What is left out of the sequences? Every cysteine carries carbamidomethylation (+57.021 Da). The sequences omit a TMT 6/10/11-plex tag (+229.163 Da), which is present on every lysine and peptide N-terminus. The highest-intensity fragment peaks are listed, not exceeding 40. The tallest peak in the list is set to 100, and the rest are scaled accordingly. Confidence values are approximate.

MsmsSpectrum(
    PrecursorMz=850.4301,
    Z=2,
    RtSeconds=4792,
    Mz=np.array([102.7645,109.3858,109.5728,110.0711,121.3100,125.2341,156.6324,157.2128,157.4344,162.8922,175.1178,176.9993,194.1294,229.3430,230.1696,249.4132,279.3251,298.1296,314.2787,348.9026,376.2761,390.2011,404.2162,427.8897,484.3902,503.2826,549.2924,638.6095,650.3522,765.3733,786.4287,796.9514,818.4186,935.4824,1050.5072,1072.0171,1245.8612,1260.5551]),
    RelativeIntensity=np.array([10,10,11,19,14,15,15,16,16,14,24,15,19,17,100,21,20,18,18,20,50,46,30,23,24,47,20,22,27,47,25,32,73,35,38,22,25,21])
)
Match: CLFVADSESSTVR 99%
Mass error: +0.4 ppm
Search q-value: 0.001
Protein: Thioredoxin domain-containing protein (NHLRC2, A0ABI7W2P1)
Species: Felis catus
Neutral mass: 1698.846 Da
Matched peaks: 175.1178: y(1); 549.2924: y(5); 765.3733: y(7); 1050.5072: y(10); 390.2011: b(1); 503.2826: b(2); 650.3522: b(3); 935.4824: b(6); 230.1696: intact tag

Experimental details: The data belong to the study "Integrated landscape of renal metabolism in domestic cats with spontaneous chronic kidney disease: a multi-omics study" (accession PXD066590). The analysed material came from Felis catus. Experimental condition: material: kidney cortex. Proteins were subjected to digestion with trypsin. Data were collected on Orbitrap Fusion Lumos.